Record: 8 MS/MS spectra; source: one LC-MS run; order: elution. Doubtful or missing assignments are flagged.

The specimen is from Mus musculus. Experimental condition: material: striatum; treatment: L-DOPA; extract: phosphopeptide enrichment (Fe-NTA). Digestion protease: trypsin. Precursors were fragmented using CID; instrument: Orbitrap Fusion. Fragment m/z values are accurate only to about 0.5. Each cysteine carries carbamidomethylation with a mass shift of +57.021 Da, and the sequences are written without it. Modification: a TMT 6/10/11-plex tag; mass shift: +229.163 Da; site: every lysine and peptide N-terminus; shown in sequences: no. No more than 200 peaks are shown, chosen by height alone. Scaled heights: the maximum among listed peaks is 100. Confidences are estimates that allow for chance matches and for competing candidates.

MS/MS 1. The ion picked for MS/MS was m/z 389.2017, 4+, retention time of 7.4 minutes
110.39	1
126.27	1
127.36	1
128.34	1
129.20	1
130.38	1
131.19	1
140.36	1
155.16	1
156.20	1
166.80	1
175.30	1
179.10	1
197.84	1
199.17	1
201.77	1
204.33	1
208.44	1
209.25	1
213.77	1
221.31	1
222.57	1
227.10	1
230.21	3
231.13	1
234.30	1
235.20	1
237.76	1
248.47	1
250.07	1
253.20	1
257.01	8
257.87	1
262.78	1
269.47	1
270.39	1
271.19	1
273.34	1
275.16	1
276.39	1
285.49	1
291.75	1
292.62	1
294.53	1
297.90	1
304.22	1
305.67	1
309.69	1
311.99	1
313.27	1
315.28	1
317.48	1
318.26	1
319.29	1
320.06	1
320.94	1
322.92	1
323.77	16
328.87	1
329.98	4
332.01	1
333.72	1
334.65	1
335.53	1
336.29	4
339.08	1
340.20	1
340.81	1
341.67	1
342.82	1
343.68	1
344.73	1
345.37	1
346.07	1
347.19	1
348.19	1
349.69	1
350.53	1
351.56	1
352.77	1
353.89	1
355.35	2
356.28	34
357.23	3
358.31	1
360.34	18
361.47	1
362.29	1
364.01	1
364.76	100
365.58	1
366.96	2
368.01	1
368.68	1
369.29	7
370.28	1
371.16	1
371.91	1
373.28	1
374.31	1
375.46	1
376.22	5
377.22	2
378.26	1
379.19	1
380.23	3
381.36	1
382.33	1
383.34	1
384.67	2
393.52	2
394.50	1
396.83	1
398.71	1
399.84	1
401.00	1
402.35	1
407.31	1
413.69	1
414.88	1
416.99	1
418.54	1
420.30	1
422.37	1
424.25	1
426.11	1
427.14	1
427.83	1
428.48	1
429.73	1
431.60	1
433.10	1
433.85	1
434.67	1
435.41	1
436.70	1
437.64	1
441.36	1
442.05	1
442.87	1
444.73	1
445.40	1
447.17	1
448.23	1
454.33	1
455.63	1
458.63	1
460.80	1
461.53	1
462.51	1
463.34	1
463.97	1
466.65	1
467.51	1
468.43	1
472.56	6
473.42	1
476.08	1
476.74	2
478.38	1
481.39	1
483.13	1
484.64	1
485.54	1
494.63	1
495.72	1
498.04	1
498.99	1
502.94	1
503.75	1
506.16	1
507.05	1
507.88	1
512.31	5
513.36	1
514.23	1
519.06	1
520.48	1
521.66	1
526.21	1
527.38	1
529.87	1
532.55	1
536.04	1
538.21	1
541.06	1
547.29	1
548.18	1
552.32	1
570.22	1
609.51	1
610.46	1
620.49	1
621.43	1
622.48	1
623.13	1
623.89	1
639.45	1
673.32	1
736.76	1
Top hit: RGS[Phospho]GSESAHK
Certainty: 0.55
Other candidates: RGSGS[Phospho]ESAHK - 0.30
Same sequence; the site is what is uncertain.
Fragment ions (best match):
* 376.22 = y1
* 336.29 = y4(2+)
* 257.01 = b3-98(2+) or y2(2+)
* 364.76 = precursor-98(4+)
* 377.22 = y1 isotope

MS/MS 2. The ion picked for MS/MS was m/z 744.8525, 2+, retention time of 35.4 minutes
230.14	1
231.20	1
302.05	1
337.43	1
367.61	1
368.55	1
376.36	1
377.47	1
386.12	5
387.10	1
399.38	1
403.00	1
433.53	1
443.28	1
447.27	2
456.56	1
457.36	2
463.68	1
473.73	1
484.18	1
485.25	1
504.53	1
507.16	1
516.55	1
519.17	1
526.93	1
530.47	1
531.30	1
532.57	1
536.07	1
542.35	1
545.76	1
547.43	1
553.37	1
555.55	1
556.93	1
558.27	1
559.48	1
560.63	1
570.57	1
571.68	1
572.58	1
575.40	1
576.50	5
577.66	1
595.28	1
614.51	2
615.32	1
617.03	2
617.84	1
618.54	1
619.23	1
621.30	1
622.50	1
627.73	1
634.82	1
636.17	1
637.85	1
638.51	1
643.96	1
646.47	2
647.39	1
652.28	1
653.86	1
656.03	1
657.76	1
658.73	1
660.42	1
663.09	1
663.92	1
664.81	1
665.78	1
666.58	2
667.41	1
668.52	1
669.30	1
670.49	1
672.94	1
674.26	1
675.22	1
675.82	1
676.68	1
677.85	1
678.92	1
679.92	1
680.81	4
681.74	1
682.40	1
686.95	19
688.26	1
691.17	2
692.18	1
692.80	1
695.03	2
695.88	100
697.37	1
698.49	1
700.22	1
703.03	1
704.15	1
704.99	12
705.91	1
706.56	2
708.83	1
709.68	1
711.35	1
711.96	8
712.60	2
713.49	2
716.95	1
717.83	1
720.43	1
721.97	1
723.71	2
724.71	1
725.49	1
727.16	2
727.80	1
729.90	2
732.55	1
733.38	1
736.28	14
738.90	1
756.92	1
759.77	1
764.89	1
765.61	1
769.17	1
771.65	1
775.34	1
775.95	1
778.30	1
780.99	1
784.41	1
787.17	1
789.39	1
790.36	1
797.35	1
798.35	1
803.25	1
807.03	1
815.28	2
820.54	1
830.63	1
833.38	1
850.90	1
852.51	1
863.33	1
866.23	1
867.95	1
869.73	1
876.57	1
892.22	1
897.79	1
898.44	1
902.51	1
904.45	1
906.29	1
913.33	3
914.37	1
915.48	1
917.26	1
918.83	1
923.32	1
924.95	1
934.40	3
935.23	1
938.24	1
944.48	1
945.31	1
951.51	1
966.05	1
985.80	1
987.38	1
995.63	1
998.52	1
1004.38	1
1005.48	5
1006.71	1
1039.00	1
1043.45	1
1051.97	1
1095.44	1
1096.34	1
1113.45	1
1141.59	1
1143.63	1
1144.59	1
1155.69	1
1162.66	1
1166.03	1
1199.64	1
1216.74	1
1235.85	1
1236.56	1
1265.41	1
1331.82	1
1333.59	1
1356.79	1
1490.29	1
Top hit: S[Phospho]SANEDEAK
Certainty: 0.50
Other candidates: SS[Phospho]ANEDEAK - 0.45
Same sequence; the site is what is uncertain.
Fragment ions (best match):
* 576.50 = y3
* 934.40 = y6
* 1005.48 = y7
* 913.33 = b6
* 386.12 = b2-98
* 457.36 = b3-98
* 695.88 = precursor-98(2+)
* 387.10 = b2-98 isotope
* 577.66 = y3 isotope
* 914.37 = b6 isotope
* 935.23 = y6 isotope

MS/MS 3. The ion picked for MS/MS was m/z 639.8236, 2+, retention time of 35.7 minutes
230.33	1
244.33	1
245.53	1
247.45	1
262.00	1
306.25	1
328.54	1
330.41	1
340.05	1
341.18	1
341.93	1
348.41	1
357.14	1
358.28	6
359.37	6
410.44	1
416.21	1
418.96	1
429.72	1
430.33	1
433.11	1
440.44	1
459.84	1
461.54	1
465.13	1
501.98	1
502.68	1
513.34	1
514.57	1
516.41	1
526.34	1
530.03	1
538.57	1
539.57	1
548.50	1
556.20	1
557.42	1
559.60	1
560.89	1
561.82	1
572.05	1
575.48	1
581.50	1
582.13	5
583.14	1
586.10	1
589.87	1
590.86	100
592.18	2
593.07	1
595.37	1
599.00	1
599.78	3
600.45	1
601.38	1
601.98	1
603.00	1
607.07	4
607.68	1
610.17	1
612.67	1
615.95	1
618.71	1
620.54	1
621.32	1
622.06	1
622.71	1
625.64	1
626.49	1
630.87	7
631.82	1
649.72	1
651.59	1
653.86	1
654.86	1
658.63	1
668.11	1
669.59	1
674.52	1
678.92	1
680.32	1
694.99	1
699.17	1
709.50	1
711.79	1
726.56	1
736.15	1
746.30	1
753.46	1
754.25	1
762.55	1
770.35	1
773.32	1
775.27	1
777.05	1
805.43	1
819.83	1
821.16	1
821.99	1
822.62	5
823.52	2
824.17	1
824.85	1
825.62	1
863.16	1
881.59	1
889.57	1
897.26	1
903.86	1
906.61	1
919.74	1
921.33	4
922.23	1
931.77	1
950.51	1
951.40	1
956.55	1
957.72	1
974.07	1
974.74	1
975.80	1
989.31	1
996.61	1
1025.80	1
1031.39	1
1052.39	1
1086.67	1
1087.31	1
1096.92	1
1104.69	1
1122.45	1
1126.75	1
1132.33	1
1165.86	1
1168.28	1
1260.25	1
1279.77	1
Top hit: QPGIQS[Phospho]PSR
Certainty: 0.98
Fragment ions:
* 359.37 = y3
* 921.33 = y8
* 358.28 = b1
* 822.62 = b6-98
* 590.86 = precursor-98(2+)
* 630.87 = precursor-18(2+)
* 922.23 = y8 isotope

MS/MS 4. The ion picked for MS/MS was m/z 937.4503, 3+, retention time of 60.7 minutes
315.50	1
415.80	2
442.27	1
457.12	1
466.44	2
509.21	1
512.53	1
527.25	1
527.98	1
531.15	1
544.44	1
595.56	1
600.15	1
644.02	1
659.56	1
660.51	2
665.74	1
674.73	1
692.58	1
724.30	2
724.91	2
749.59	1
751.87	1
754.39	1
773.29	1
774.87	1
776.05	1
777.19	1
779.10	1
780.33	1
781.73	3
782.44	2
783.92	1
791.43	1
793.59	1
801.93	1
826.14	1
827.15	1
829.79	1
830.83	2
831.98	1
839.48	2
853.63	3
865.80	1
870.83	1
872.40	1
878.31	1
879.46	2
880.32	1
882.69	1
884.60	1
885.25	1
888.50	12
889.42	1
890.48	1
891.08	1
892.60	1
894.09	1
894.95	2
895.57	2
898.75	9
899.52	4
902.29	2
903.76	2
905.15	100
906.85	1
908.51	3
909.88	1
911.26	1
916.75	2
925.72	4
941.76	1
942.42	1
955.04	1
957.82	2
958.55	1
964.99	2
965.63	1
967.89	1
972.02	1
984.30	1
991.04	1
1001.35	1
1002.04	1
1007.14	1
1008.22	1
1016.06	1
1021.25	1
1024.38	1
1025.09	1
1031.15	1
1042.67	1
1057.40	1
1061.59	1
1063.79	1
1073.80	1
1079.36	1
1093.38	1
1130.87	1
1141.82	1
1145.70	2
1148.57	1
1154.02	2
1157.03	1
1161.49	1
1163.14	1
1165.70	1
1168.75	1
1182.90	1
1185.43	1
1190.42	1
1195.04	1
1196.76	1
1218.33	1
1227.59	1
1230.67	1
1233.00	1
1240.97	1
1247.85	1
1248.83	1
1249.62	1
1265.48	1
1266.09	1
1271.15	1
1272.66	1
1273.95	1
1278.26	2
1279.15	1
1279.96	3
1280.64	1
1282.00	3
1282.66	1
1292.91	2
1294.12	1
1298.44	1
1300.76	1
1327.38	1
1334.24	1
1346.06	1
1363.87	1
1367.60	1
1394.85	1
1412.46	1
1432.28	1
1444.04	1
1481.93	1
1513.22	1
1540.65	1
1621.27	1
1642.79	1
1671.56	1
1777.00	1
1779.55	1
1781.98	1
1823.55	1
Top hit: LANHDEGS[Phospho]DDEEEETPKK
Certainty: 0.95
Fragment ions:
* 415.80 = y3(2+)
* 466.44 = y4(2+)
* 724.30 = y8(2+)
* 781.73 = y9(2+)
* 839.48 = y10(2+)
* 905.15 = precursor-98(3+)

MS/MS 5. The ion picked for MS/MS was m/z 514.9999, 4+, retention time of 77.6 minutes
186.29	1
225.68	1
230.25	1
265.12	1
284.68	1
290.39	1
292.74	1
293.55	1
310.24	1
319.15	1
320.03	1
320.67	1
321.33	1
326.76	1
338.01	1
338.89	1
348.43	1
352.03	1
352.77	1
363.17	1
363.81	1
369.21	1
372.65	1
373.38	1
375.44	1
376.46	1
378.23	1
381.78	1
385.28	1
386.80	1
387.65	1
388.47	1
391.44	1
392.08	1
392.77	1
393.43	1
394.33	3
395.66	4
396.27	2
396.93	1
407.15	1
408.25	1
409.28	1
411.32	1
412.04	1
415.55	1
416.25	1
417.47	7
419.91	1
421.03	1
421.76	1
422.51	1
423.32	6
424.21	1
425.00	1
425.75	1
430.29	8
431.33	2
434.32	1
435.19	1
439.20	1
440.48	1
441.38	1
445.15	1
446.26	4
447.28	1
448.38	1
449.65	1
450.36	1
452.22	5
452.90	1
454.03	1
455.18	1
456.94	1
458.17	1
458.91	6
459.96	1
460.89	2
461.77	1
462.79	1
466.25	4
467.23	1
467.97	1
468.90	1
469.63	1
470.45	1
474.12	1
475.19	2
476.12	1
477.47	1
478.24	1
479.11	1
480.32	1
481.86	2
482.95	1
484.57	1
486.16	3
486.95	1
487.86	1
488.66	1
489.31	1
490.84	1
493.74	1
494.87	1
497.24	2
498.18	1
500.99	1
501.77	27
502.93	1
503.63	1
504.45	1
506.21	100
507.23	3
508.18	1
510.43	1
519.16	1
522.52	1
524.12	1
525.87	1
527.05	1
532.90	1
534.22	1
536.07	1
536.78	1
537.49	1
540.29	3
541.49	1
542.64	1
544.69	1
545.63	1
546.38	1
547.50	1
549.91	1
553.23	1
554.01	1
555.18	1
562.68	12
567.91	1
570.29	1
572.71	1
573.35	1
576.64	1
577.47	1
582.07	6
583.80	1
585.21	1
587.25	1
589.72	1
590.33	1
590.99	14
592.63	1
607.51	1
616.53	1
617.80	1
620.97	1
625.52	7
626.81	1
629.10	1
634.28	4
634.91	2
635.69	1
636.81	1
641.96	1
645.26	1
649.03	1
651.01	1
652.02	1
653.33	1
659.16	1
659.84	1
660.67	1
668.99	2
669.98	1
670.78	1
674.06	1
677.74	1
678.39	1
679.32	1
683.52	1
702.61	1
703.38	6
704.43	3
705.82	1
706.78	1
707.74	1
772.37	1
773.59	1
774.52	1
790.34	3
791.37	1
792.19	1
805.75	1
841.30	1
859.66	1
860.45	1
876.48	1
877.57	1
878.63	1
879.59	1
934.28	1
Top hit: FYYSSGSSS[Phospho]PTHAK
Certainty: 0.70
Other candidates: FYYSSGSSSPT[Phospho]HAK - 0.20; FYYSSGSS[Phospho]SPTHAK - 0.05
Same sequence; the site is what is uncertain.
Fragment ions (best match):
* 475.19 = y6(2+)
* 562.68 = y8(2+)
* 590.99 = y9(2+)
* 394.33 = y9(3+)
* 634.28 = y10(2+)
* 423.32 = y10(3+)
* 506.21 = y12(3+)
* 540.29 = b2
* 703.38 = b3
* 790.34 = b4
* 430.29 = y2-17
* 668.99 = y11-18(2+)
* 431.33 = y2-17 isotope
* 541.49 = b2 isotope
* 704.43 = b3 isotope
* 791.37 = b4 isotope

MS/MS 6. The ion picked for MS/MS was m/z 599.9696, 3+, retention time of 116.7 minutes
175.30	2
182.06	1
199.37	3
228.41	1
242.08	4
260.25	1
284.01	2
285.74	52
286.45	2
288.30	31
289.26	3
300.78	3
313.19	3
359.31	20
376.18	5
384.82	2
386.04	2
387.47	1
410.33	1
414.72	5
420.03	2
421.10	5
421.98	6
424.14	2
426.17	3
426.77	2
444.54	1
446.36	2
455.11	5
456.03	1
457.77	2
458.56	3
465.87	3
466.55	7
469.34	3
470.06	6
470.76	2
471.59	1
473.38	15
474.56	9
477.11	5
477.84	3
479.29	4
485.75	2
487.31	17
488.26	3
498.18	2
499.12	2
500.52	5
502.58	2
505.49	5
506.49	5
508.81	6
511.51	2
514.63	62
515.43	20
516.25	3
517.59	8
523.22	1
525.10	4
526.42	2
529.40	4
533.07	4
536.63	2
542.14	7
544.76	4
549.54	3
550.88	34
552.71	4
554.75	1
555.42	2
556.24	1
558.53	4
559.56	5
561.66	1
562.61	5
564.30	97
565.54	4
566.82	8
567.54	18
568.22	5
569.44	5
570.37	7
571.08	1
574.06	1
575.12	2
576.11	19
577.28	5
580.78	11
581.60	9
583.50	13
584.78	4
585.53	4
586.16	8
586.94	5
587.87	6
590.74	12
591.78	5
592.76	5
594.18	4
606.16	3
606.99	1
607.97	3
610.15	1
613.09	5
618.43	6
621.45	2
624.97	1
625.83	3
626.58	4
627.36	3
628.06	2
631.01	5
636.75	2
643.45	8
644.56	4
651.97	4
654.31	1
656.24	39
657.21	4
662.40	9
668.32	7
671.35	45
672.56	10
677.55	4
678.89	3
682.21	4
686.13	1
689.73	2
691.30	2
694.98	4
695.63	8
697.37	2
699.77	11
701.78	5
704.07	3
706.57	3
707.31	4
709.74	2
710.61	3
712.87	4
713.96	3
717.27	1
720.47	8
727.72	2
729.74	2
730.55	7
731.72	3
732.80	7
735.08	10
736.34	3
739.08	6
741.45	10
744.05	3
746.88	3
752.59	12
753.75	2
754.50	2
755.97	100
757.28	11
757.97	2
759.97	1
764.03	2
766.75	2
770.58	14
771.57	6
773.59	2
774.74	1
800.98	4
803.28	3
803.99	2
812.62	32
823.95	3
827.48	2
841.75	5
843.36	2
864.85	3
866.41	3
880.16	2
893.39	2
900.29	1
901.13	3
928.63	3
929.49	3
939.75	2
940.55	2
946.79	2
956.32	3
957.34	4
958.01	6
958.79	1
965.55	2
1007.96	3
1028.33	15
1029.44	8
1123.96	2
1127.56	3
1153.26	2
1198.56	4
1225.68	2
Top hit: TDS[Phospho]QSEAVAIQAIR
Certainty: 0.45
Other candidates: TDSQS[Phospho]EAVAIQAIR - 0.30; T[Phospho]DSQSEAVAIQAIR - 0.25
Same sequence; the site is what is uncertain.
Fragment ions (best match):
* 288.30 = y2
* 359.31 = y3
* 487.31 = y4
* 770.58 = y7
* 741.45 = b4
* 957.34 = b6
* 1028.33 = b7
* 514.63 = b7(2+)
* 1127.56 = b8
* 564.30 = b8(2+)
* 1198.56 = b9
* 656.24 = b10(2+)
* 720.47 = b11(2+)
* 755.97 = b12(2+)
* 812.62 = b13(2+)
* 583.50 = y5-17
* 643.45 = b4-98
* 550.88 = b9-98(2+)
* 590.74 = b9-18(2+)
* 671.35 = y6 or b11-98(2+)
* 567.54 = precursor-98(3+)
* 488.26 = y4 isotope
* 644.56 = b4-98 isotope
* 771.57 = y7 isotope
* 1029.44 = b7 isotope

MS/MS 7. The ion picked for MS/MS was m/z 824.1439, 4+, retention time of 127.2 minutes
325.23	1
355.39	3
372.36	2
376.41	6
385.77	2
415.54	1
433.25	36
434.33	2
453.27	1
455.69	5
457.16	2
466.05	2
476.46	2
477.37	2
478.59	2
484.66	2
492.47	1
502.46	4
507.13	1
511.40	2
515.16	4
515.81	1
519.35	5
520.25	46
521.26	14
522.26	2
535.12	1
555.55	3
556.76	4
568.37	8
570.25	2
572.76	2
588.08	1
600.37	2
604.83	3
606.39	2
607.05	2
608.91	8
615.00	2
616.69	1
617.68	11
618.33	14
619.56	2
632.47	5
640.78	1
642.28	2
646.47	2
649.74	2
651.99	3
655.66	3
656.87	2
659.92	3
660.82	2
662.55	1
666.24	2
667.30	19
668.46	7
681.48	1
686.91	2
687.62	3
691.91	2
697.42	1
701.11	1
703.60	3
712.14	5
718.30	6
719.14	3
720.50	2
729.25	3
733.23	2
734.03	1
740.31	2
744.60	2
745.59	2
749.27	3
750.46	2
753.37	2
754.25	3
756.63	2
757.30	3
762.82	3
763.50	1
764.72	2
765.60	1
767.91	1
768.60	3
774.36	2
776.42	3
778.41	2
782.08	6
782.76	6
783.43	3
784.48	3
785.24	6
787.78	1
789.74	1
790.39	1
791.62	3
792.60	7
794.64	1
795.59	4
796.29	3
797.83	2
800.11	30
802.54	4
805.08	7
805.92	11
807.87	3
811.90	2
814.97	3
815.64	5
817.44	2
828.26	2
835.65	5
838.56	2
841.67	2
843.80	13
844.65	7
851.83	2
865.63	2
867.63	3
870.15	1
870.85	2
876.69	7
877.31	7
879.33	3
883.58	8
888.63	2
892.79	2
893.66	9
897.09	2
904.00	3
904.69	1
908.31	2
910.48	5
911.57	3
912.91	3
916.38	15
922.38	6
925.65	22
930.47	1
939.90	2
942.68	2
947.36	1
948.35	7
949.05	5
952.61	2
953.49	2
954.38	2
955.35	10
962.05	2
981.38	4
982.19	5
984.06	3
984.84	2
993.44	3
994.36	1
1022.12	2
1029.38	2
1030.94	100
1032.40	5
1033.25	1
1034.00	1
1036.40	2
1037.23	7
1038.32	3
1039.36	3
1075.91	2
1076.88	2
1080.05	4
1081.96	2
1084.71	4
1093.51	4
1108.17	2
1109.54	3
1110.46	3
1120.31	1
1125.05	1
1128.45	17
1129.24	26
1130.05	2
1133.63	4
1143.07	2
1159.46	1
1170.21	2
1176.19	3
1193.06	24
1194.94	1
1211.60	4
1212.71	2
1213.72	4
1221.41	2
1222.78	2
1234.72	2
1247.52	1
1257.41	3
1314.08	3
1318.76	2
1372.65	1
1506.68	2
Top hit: TEGDSPAAALS[Phospho]PQMHQEPVQQDFSGK
Certainty: 0.60
Other candidates: TEGDS[Phospho]PAAALSPQMHQEPVQQDFSGK - 0.35
Same sequence; the site is what is uncertain.
Fragment ions (best match):
* 433.25 = y2
* 520.25 = y3
* 667.30 = y4
* 910.48 = y6
* 1234.72 = y9
* 618.33 = y9(2+)
* 1029.38 = b9
* 1030.94 = b17(2+)
* 1128.45 = b19(2+)
* 1211.60 = b11-98
* 981.38 = b17-98(2+)
* 800.11 = precursor-98(4+)
* 434.33 = y2 isotope
* 521.26 = y3 isotope
* 668.46 = y4 isotope
* 911.57 = y6 isotope
* 1212.71 = b11-98 isotope

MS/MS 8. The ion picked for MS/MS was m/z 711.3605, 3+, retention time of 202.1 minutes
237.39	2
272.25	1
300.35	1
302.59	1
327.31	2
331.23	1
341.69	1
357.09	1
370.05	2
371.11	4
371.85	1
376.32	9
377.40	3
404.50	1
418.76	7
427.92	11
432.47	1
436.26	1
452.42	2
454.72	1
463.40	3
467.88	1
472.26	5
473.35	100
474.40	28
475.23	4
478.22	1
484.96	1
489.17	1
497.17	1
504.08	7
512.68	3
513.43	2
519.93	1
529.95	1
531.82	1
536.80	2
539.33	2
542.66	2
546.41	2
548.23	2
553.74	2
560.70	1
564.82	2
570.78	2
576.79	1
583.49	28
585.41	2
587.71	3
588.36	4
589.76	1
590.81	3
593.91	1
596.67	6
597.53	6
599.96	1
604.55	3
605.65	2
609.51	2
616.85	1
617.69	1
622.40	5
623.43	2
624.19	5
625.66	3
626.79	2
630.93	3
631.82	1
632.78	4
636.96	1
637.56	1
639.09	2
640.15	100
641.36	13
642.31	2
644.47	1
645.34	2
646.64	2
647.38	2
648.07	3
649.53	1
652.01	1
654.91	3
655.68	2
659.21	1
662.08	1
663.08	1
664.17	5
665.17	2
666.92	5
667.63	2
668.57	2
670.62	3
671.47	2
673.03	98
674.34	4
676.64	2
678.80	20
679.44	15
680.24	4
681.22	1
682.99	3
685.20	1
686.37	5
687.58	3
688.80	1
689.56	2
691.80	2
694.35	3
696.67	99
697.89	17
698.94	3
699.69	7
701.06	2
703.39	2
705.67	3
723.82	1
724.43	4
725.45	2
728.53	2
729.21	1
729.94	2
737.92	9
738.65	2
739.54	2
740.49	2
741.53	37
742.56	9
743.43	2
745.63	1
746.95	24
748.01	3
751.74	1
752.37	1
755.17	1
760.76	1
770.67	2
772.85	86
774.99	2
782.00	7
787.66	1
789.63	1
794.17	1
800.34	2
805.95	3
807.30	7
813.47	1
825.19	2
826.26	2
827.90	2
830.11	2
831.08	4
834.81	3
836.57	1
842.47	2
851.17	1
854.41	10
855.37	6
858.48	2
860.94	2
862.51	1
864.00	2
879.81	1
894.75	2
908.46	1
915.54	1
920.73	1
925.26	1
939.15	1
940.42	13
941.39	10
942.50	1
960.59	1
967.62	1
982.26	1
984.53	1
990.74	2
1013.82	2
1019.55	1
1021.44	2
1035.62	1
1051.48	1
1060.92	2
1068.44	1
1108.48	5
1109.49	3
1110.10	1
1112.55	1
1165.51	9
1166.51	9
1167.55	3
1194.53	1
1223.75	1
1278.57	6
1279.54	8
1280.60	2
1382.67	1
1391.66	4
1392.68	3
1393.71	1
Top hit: S[Phospho]LDSLDPAGLLTS[Phospho]PK
Certainty: 0.55
Other candidates: SLDS[Phospho]LDPAGLLTS[Phospho]PK - 0.40
Same sequence; the site is what is uncertain.
Fragment ions (best match):
* 376.32 = y1
* 473.35 = y2
* 741.53 = y4
* 854.41 = y5
* 427.92 = y5(2+)
* 940.42 = b6
* 1108.48 = b8
* 1165.51 = b9
* 583.49 = b9(2+)
* 1278.57 = b10
* 1391.66 = b11
* 696.67 = b11(2+)
* 746.95 = b12(2+)
* 622.40 = y3-18
* 694.35 = b4-18
* 590.81 = b10-98(2+)
* 737.92 = b12-18(2+)
* 640.15 = b10(2+) or y3
* 678.80 = precursor-98(3+)
* 377.40 = y1 isotope
* 474.40 = y2 isotope
* 623.43 = y3-18 isotope
* 742.56 = y4 isotope
* 855.37 = y5 isotope
* 941.39 = b6 isotope
* 1109.49 = b8 isotope
* 1392.68 = b11 isotope